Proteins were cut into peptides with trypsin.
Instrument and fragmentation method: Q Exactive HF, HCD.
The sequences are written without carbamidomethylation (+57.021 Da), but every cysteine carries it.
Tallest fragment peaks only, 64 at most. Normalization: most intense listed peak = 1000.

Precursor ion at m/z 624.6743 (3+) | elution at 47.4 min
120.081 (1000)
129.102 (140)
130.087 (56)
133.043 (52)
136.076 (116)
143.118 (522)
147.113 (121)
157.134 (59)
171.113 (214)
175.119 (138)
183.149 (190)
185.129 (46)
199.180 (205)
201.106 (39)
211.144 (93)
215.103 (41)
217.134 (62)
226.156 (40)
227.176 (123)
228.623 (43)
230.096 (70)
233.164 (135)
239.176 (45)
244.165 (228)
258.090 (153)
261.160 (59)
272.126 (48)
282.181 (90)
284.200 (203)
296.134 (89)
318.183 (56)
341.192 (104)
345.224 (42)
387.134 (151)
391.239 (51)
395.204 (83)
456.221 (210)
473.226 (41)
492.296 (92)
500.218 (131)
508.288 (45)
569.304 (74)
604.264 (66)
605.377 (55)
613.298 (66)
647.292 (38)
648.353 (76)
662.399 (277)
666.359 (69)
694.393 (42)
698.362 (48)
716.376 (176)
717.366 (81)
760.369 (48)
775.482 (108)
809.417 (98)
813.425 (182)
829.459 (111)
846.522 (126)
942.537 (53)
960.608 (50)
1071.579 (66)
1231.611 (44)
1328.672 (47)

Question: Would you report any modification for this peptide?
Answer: Yes, as follows: deamidation on N13.

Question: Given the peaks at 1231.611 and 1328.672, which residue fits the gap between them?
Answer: Observed 97.061, residue mass 97.053, matched to proline (P).

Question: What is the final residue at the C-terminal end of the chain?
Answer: That is lysine (K).

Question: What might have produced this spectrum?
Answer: GLIIFPCELIFLN[Deamidated]GHK, probability 99%

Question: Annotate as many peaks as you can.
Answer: {"147.113": "y1", "341.192": "y3", "456.221": "y4", "569.304": "y5", "716.376": "y6", "829.459": "y7", "942.537": "y8", "1071.579": "y9", "1231.611": "y10", "1328.672": "y11", "171.113": "b2", "284.200": "b3", "129.102": "y1-H2O", "130.087": "y1-NH3", "143.118": "a2", "199.180": "internal LI-CO", "227.176": "internal LI", "230.096": "internal PC-CO", "233.164": "internal IF-CO", "258.090": "internal PC", "261.160": "internal IF", "387.134": "internal PCE", "500.218": "internal PCEL", "613.298": "internal PCELI", "760.369": "internal PCELIF", "120.081": "imm F", "133.043": "imm C(cam)"}

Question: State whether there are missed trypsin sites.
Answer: No.

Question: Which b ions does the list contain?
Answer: b2 and b3.

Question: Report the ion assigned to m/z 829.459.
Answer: The peak at m/z 829.459 comes from y7, that is, the last 7 residues (IFLNGHK), charge 1+.